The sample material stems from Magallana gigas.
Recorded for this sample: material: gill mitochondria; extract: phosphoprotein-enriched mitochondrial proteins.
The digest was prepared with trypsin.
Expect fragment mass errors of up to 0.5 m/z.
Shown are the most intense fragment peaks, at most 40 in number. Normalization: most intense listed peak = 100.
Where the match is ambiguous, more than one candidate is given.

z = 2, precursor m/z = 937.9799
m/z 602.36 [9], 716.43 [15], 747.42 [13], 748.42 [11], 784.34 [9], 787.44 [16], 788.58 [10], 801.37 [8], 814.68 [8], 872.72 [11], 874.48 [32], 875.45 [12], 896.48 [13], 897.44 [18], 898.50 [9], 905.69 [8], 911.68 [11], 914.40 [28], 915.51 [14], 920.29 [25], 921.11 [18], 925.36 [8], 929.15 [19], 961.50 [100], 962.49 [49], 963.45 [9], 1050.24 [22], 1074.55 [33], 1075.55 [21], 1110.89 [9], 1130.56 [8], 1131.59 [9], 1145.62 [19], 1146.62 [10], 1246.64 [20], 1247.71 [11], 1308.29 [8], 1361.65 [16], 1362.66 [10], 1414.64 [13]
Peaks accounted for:
602.36 y5
716.43 y6
787.44 y7
874.48 y8
961.50 y9
1074.55 y10
1145.62 y11
1246.64 y12
1361.65 y13
801.37 b8
914.40 b9
784.34 b8-NH3
896.48 b9-H2O
897.44 b9-NH3
1131.59 a12
929.15 precursor-H2O^2
788.58 y7 isotope
875.45 y8 isotope
898.50 b9-NH3 isotope
915.51 b9 isotope
962.49 y9 isotope
1075.55 y10 isotope
1146.62 y11 isotope
1247.71 y12 isotope
1362.66 y13 isotope
Suggested sequence: TQGNLDTAISSANNLVTR (0.99)
Elemental formula: C76H131N25O30; Calculated monoisotopic mass: 1873.9494 Da; Mass error: -2.2 ppm; Precursor neutral mass: 1873.945 Da; Residues the ladder does not order: T1-L5, N14-R18